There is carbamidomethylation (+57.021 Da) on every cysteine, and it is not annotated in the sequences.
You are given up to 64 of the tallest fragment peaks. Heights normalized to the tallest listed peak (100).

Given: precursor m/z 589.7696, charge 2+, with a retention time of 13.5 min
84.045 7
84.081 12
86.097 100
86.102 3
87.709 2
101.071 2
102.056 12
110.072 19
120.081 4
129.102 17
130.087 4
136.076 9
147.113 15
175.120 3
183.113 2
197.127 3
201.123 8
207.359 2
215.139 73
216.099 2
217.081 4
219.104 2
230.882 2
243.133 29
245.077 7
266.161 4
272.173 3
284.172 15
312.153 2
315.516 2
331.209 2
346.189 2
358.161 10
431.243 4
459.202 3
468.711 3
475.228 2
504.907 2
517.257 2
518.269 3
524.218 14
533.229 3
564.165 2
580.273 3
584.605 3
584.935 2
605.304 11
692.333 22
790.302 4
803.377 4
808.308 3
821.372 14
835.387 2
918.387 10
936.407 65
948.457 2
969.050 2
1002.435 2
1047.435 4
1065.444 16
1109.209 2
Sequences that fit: {"LEDESSSFHK": 0.99}
Bond coverage: 9 of 9; Protein: Plasma alpha-L-fucosidase (FUCA2, Q9BTY2); Location: 192-201; Protein's organism: Homo sapiens; Measured neutral mass: 1177.525 Da; Residues the ladder does not order: none
Interpreted peaks: 84.045 is imm(E-H2O), 84.081 is imm(K-NH3), 86.097 is imm(L/I), 102.056 is imm(E), 110.072 is imm(H), 120.081 is imm(F), 129.102 is y1-H2O, 130.087 is y1-NH3, 147.113 is y1, 215.139 is a2, 217.081 is int. ES, 243.133 is b2, 245.077 is int. ED, 266.161 is y2-H2O, 284.172 is y2, 358.161 is b3, 431.243 is y3, 459.202 is int. SSFH, 468.711 is y8++, 518.269 is y4, 524.218 is y9-H2O++, 533.229 is y9++, 605.304 is y5, 692.333 is y6, 803.377 is y7-H2O, 821.372 is y7, 918.387 is y8-H2O, 936.407 is y8, 1047.435 is y9-H2O, 1065.444 is y9

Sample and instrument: The sample analysed here came from Homo sapiens. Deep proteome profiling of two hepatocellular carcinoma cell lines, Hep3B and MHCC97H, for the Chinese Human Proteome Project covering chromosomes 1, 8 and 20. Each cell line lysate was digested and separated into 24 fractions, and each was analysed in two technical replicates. Sample conditions: run type: fraction series; strain: Hep3B; material: cells; health: hepatocellular carcinoma; method: Q Exactive, data-dependent LC-MS/MS; fraction: fraction 15. Fragmentation: HCD.